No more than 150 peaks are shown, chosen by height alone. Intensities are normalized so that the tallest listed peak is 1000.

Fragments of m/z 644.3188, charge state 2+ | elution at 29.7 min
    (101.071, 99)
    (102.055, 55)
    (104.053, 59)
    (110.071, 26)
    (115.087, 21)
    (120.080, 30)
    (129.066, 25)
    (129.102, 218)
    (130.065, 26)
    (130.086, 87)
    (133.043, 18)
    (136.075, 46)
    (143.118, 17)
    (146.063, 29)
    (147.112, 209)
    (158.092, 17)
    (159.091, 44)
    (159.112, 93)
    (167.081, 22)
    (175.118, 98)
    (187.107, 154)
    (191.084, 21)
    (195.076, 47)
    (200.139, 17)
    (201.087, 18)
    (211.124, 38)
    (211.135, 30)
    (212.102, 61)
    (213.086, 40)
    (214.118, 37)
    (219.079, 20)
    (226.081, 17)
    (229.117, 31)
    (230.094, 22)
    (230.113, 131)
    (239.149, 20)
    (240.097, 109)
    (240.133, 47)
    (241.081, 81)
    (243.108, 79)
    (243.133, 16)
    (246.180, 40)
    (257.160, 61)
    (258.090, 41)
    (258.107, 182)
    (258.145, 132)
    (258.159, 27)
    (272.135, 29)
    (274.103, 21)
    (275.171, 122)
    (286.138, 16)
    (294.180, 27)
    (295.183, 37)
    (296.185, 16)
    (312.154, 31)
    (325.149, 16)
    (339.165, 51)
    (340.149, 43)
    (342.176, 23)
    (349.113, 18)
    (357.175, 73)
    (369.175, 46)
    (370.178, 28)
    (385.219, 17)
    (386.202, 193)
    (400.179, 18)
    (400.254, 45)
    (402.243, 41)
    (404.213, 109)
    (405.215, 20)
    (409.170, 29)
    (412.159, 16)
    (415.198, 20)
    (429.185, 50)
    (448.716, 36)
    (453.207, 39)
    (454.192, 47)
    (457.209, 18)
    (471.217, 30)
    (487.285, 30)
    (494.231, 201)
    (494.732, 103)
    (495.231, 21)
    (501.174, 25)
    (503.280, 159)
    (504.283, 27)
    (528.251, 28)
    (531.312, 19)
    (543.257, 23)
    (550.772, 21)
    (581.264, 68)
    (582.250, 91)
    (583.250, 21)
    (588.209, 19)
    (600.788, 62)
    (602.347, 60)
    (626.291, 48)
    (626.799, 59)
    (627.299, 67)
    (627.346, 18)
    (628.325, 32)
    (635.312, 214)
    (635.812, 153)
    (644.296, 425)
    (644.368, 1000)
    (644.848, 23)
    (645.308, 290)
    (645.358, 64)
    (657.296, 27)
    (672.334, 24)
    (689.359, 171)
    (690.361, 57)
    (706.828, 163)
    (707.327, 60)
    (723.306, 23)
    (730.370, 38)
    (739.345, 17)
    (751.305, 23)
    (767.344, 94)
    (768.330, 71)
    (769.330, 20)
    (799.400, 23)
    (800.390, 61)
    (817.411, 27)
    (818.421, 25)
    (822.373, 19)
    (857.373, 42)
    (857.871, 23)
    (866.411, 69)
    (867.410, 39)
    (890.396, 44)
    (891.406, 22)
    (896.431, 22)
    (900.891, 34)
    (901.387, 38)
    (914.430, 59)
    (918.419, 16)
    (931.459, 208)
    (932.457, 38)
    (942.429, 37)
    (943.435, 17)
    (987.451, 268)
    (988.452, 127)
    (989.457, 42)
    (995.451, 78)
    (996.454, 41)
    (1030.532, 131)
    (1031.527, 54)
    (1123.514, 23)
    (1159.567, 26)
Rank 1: QEVNQWVEQK
Posterior probability: 99%
Modified residues: none
Theoretical neutral mass: 1286.6255 Da
Protein match: Leukocyte elastase inhibitor-like (LOC116293968, A0A6P8HXD8)
Measured neutral mass: 1286.623 Da
Residues the ladder does not order: none
Matched peaks:
147.112	y1
275.171	y2
404.213	y3
503.280	y4
689.359	y5
817.411	y6
931.459	y7
1030.532	y8
1159.567	y9
258.107	b2
357.175	b3
471.217	b4
129.102	y1-H2O
130.086	y1-NH3
257.160	y2-H2O
258.145	y2-NH3
386.202	y3-H2O
672.334	y5-NH3
799.400	y6-H2O
800.390	y6-NH3
914.430	y7-NH3
240.097	b2-H2O
241.081	b2-NH3
339.165	b3-H2O
340.149	b3-NH3
453.207	b4-H2O
454.192	b4-NH3
581.264	b5-H2O
582.250	b5-NH3
767.344	b6-H2O
768.330	b6-NH3
866.411	b7-H2O
995.451	b8-H2O
1123.514	b9-H2O
101.071	a1
230.113	a2
635.312	precursor-H2O++
214.118	internal VN
229.117	internal EV
243.108	internal NQ
342.176	internal VNQ
415.198	internal WVE
429.185	internal NQW
528.251	internal VNQW
543.257	internal QWVE
102.055	imm E
159.091	imm W
405.215	y3 isotope
504.283	y4 isotope
583.250	b5-NH3 isotope
635.812	precursor-H2O++ isotope
690.361	y5 isotope
769.330	b6-NH3 isotope
818.421	y6 isotope
867.410	b7-H2O isotope
932.457	y7 isotope
996.454	b8-H2O isotope
1031.527	y8 isotope

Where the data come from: Species: Actinia fragacea. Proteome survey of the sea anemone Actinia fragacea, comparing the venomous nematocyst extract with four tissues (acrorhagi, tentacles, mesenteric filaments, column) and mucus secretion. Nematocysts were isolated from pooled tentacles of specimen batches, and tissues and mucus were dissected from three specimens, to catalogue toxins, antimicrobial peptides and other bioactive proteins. The sample: material: nematocysts; extract: SDT buffer protein extract, trypsin digest. Cleavage enzyme: trypsin. The instrument was Q Exactive HF.